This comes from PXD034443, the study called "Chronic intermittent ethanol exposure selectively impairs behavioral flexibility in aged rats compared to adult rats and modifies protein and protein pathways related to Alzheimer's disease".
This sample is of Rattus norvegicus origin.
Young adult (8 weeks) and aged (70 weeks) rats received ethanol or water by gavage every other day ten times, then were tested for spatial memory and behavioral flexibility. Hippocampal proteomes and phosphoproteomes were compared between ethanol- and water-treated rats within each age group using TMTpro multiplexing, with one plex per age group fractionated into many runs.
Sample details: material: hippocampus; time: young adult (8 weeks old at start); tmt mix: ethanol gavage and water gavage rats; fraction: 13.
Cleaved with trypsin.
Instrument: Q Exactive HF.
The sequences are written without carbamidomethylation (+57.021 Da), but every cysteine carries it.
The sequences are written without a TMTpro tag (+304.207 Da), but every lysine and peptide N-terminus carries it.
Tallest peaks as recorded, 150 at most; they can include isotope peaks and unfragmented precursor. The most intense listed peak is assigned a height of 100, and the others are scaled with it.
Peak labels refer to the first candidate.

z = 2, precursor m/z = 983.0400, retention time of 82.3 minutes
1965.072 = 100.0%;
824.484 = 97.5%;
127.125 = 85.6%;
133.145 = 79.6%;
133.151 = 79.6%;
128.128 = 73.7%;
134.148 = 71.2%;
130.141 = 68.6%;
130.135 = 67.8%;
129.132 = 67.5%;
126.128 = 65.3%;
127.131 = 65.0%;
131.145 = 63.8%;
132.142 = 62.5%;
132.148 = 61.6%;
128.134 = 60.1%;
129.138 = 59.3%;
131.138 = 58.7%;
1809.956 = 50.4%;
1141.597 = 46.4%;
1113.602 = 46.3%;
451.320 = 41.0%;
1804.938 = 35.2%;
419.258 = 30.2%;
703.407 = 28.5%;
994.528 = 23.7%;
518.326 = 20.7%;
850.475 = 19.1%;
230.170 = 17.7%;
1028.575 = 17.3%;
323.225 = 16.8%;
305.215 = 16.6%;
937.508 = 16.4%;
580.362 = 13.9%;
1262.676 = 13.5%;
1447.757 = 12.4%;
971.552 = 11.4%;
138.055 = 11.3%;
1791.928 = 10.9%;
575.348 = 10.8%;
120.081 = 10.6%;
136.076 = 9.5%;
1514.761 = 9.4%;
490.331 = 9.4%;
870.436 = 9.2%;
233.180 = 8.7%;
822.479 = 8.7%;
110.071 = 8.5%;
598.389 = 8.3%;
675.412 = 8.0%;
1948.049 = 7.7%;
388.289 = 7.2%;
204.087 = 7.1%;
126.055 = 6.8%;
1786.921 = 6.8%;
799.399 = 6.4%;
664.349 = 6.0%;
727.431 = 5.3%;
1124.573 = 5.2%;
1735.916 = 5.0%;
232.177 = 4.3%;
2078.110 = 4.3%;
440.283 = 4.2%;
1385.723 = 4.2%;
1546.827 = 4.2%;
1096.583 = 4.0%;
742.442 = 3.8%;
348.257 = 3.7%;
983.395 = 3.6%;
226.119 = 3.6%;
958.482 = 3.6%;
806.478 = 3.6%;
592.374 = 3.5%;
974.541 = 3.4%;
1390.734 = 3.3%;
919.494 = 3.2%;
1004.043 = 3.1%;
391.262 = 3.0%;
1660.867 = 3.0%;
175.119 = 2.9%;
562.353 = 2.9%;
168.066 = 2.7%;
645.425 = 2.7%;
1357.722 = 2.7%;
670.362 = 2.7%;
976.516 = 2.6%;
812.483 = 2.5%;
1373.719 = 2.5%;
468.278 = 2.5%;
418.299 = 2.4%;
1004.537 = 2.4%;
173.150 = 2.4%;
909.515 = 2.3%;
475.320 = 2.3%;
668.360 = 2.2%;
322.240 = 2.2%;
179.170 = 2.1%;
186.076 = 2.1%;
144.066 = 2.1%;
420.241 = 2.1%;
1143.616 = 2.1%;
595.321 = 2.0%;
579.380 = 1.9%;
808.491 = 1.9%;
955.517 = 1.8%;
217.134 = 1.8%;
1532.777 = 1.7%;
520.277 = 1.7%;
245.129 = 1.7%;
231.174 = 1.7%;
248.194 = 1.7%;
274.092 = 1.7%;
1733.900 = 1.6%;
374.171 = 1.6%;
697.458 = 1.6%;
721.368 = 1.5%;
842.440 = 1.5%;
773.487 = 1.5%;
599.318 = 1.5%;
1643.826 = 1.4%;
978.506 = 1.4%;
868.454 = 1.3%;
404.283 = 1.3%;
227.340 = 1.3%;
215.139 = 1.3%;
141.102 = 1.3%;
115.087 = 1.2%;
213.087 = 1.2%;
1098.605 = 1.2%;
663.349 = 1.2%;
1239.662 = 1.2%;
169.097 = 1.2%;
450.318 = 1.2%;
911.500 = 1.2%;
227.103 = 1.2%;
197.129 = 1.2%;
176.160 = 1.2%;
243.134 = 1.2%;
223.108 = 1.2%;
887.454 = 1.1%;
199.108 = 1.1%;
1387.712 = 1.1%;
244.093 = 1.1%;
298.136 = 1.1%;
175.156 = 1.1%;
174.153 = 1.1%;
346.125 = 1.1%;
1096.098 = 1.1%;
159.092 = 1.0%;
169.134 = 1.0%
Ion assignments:
m/z 451.320: y1
m/z 580.362: y2
m/z 727.431: y3
m/z 824.484: y4
m/z 971.552: y5
m/z 1028.575: y6
m/z 1262.676: y8
m/z 1390.734: y9
m/z 1447.757: y10
m/z 1546.827: y11
m/z 419.258: b1
m/z 518.326: b2
m/z 575.348: b3
m/z 703.407: b4
m/z 850.475: b5
m/z 937.508: b6
m/z 994.528: b7
m/z 1141.597: b8
m/z 1385.723: b10
m/z 1514.761: b11
m/z 562.353: y2-H2O
m/z 806.478: y4-H2O
m/z 1373.719: y9-NH3
m/z 919.494: b6-H2O
m/z 976.516: b7-H2O
m/z 1124.573: b8-NH3
m/z 391.262: a1
m/z 490.331: a2
m/z 675.412: a4
m/z 822.479: a5
m/z 909.515: a6
m/z 1113.602: a8
m/z 1357.722: a10
m/z 1965.072: prec
m/z 217.134: internal FP-CO
m/z 245.129: internal FP
m/z 374.171: internal PFE
m/z 120.081: imm. F
m/z 305.215: cleaved tag
m/z 126.128: reporter
m/z 127.125: reporter
m/z 127.131: reporter
m/z 128.128: reporter
m/z 128.134: reporter
m/z 129.132: reporter
m/z 129.138: reporter
m/z 130.135: reporter
m/z 130.141: reporter
m/z 131.138: reporter
m/z 131.145: reporter
m/z 132.142: reporter
m/z 132.148: reporter
m/z 133.145: reporter
m/z 133.151: reporter
m/z 134.148: reporter
Candidates, best first:
* NVGQFSGFPFEK | 99%
Mods: only the fixed ones; Matched intensity: 82%; Cleavages seen: 11 of 11; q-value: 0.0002; Source protein: Protein DEK (Dek, Q6AXS3); Protein positions: 128-139; Protein's organism: Rattus norvegicus; Order taken from the database: none